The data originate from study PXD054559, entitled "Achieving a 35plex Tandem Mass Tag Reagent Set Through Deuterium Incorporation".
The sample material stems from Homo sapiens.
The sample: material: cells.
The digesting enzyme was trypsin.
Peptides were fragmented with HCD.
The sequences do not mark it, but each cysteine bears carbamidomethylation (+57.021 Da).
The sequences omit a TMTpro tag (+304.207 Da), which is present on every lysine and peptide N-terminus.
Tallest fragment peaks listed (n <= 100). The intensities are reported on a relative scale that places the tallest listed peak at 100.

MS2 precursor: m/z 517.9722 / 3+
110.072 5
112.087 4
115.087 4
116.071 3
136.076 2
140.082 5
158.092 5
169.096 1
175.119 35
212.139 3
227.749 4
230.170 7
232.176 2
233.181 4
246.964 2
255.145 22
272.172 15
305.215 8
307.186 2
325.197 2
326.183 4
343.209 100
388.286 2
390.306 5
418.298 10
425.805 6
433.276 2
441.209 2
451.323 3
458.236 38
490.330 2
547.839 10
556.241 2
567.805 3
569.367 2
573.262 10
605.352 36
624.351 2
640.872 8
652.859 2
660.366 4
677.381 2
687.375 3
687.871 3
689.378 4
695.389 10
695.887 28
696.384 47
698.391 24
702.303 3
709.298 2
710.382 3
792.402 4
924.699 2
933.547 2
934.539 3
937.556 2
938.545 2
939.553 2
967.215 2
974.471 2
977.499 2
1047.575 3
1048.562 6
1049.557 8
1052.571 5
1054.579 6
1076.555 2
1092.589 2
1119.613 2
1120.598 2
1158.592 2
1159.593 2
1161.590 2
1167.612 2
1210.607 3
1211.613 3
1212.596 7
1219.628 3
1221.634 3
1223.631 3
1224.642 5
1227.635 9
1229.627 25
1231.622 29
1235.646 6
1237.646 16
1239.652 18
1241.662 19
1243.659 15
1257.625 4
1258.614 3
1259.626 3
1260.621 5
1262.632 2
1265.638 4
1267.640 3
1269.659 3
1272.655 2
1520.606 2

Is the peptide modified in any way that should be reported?
No reportable modification.

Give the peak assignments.
y1 +R 175.119
y2 +P 272.172
y3 +A 343.209
y4 +D 458.236
y5 +D 573.262
y6 +E 702.303
y7++ +K 567.805
b1 +I 418.298
b2++ +K 425.805
b3++ +E 490.330
b4++ +D 547.839
b5++ +D 605.352
b6++ +A 640.872
y1-NH3 158.092
y2-NH3 255.145
y3-H2O 325.197
y3-NH3 326.183
y4-NH3 441.209
y5-NH3 556.241
a1 390.306
int(AP) 169.096
int(KED) 677.381
int(KEDD) 792.402
imm R-NH3 112.087
intact tag 305.215

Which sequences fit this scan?
#1 IKEDDAPR (0.99)

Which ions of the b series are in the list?
b1, b2, b3, b4, b5 and b6.

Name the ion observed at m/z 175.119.
Ion y1 is the peak at m/z 175.119: the last residue (R), charge 1+.

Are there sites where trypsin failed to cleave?
1, namely after K2.

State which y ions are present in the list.
y1, y2, y3, y4, y5, y6 and y7.